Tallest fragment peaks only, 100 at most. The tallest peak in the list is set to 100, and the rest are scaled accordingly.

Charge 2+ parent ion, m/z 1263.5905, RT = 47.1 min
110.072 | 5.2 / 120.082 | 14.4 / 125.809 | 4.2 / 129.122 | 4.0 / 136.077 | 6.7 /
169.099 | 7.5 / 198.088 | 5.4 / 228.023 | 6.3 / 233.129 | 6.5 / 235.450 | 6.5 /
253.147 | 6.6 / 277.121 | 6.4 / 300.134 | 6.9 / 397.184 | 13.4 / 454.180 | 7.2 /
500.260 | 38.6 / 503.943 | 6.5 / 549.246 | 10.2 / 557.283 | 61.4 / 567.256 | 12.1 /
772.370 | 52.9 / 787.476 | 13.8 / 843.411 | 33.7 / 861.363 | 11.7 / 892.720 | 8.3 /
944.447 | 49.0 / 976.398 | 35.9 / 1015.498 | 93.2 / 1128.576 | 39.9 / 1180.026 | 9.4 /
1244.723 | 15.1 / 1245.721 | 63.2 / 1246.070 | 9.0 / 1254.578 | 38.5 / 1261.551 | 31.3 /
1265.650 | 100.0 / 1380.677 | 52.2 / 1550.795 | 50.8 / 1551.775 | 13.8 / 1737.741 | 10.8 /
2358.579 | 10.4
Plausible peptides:
  PAGGGGSTFEDAVDHLATASQGPGGGGR (90%)
Matched intensity: 76%
Source protein: TBC1 domain family member 25 (TBC1D25, Q3MII6)
Residues: 473-500
Taxon: Homo sapiens
Order not shown by the fragments: P1-A2, S7-E10, A12-V13, S20-Q21, P23-R28
Assigned peaks:
110.072,H immonium
120.082,F immonium
169.099,b2
277.121,int FE
397.184,b6
500.260,y6
557.283,y7
567.256,b8-H2O
772.370,y9
843.411,y10
861.363,b10
944.447,y11
976.398,b11
1015.498,y12
1128.576,y13
1254.578,precursor-H2O 2+
1261.551,b14
1265.650,y14
1380.677,y15
1550.795,y17

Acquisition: The sample was sourced from Homo sapiens. Cleavage enzyme: trypsin. Peptides were fragmented with HCD.